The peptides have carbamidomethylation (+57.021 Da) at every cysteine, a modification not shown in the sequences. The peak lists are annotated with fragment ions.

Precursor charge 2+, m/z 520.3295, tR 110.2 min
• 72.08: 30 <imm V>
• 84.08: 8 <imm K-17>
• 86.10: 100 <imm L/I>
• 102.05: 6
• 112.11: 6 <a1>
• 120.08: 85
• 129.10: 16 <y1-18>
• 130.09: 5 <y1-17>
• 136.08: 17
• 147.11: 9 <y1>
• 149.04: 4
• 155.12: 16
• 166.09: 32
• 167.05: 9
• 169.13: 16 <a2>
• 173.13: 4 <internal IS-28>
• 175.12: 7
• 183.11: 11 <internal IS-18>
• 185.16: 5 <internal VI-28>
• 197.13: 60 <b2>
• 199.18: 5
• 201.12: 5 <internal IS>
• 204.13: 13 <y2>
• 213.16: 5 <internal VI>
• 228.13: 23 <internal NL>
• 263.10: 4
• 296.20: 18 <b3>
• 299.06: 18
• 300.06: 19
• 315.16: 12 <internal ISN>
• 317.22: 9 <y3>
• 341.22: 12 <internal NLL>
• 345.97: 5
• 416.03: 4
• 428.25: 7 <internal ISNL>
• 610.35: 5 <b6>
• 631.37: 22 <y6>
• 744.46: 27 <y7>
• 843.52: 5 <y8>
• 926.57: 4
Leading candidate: (+26.02)-LGVISNLLGK (70%)

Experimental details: The proteins had been digested by trypsin. The spectra come from Q Exactive Plus, and fragmentation was by HCD.